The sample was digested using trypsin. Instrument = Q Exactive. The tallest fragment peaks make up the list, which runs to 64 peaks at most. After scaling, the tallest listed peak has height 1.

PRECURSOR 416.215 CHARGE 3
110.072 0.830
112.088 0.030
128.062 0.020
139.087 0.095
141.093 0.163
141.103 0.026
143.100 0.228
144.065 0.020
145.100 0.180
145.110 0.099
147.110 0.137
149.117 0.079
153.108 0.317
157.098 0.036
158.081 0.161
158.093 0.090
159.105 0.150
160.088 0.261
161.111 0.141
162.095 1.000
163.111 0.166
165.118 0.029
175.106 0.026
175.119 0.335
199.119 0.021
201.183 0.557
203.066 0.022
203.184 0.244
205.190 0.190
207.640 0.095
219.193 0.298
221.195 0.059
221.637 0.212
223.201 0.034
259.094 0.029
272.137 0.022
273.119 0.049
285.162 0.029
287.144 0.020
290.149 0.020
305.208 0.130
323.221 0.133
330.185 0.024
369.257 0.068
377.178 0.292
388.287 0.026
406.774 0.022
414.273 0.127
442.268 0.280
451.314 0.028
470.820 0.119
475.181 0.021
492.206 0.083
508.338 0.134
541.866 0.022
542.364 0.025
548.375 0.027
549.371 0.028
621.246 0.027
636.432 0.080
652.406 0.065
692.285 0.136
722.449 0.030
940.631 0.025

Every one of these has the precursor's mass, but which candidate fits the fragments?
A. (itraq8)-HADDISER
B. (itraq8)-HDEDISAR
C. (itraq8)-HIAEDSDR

(itraq8)-HIAEDSDR (C). The b and y ion matches total 3 for A, 3 for B and 8 for C.

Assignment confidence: 99%
Fragment matches: {"110.07": "imm(H)", "175.12": "y1", "377.18": "y3", "442.27": "b1", "221.64": "b1^2", "692.29": "y6", "414.27": "a1", "158.09": "y1-NH3", "492.21": "y4", "273.12": "y2-NH3", "112.09": "imm(R-NH3)", "621.25": "y5", "272.14": "y2-H2O", "475.18": "y4-NH3", "290.15": "y2"}